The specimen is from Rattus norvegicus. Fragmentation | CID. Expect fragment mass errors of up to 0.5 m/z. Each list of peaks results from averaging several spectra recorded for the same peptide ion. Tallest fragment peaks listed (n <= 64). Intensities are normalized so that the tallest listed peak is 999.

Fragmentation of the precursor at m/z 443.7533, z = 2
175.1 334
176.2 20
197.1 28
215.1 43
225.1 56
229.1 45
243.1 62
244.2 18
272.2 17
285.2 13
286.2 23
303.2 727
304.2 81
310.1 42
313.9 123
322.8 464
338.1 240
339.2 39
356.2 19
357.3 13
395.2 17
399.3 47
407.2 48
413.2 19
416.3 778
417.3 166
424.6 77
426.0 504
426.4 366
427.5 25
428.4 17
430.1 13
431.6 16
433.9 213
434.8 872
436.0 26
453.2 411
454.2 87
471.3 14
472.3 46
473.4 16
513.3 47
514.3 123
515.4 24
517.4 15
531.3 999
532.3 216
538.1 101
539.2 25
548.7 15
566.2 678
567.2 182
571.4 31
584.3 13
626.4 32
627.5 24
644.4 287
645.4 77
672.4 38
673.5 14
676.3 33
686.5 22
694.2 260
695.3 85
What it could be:
#1 ELLDLQR 0.99
Chemical formula: C38H67N11O13 | Calculated mass: 885.4920 Da | Share of listed intensity explained: 60%
Peaks accounted for: y4 at 531.3; prec-H2O²⁺ at 434.8; y3 at 416.3; y2 at 303.2; y5²⁺ at 322.8; y1 at 175.1; y5 at 644.4; b3-H2O at 338.1; y4 isotope at 532.3; y3 isotope at 417.3; y4-NH3 at 514.3; y5-H2O²⁺ at 313.9; y5 isotope at 645.4; b2 at 243.1; b2-H2O at 225.1; y3-NH3 at 399.3; y4-H2O at 513.3; a2 at 215.1; y5-H2O at 626.4; y4-NH3 isotope at 515.4; y2-NH3 at 286.2